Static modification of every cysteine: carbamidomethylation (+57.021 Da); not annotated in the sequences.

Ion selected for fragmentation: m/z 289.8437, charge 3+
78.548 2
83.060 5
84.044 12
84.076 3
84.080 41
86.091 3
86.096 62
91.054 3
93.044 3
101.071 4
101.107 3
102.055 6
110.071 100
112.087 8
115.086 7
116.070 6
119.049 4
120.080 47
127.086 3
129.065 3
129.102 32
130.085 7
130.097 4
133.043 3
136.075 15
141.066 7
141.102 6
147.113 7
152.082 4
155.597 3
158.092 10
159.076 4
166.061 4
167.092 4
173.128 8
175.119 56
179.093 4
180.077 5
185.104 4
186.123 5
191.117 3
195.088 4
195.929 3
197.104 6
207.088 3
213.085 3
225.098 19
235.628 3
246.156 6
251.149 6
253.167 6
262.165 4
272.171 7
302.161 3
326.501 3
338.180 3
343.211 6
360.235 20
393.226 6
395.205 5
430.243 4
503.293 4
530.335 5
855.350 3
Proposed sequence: HSIGIGKR (confidence 95%)
Modifications: none | Elemental formula: C37H66N14O10 | Theoretical neutral mass: 866.5086 Da | Intensity explained: 54% | Backbone bonds with an ion: 5 of 7 | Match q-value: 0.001 | Protein: Uncharacterized protein (TGME49_225690, S8G5U5) | Location: 841-848 | Precursor neutral mass: 866.509 Da | Residues whose order the peaks leave open: H1-S2, G6-K7
Peak identities: y1 (175.119) | y3 (360.235) | y5 (530.335) | b2 (225.098) | b3 (338.180) | b4 (395.205) | y1-NH3 (158.092) | y3-NH3 (343.211) | b2-H2O (207.088) | a2 (197.104) | GK internal (186.123) | immonium K-NH3 (84.080) | immonium L/I (86.096) | immonium K (101.107) | immonium H (110.071) | immonium R-NH3 (112.087)

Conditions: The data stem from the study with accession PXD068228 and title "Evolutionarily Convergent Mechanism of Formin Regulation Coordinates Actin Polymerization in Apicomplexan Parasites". This one is from Toxoplasma gondii ME49. The study asks how formin 1 (FRM1) in Toxoplasma gondii is positioned at the parasite apex and regulated during the switch from intracellular replication to motility. Proteins bound to beads, likely co-purifying with FRM1, were identified by mass spectrometry; this revealed a complex with a protein methyltransferase. Recorded for this sample: strain: ME49; extract: in-gel tryptic digest. Digestion was done with trypsin. The data come from Orbitrap Eclipse.